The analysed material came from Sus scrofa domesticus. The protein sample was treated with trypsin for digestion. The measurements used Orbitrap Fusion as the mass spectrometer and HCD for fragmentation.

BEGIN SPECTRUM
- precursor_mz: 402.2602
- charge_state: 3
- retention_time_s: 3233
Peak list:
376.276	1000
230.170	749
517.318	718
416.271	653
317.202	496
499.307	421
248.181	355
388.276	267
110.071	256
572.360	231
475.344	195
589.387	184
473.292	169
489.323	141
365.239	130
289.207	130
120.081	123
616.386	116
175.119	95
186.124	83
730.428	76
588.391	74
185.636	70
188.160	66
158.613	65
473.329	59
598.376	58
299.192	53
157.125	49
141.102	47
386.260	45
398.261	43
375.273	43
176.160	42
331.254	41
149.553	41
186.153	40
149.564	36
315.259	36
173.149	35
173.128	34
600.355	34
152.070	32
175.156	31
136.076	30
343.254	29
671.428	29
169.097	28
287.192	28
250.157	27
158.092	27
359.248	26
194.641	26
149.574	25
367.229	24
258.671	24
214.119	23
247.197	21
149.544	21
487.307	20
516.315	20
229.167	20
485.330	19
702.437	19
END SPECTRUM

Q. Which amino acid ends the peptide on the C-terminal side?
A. Lysine [K].

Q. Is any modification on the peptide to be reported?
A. The answer is yes: a TMT 6/10/11-plex tag on the N-terminus and a TMT 6/10/11-plex tag on K7.

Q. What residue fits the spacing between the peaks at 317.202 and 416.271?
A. The residue matching the gap of 99.069 is valine (V), residue mass 99.068.

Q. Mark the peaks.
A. 376.276: y1 +K(+229.16); 475.344: y2 +V; 589.387: y3 +N; 317.202: b1 +(+229.16)-S; 416.271: b2 +V; 517.318: b3 +T; 616.386: b4 +V; 730.428: b5 +N; 359.248: y1-NH3; 572.360: y3-NH3; 671.428: y4-NH3; 398.261: b2-H2O; 499.307: b3-H2O; 598.376: b4-H2O; 289.207: a1; 388.276: a2; 489.323: a3; 588.391: a4; 702.437: a5; 186.124: internal VN-CO; 214.119: internal VN; 230.170: intact tag

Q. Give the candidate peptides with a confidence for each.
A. (+229.16)-SVTVNVK(+229.16)
Probability correct: 0.98

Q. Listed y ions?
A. y1, y2 and y3.

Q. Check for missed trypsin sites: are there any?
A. Missed sites: 0.

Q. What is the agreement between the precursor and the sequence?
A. The m/z should be 402.2604 in theory, so the error is -0.4 ppm.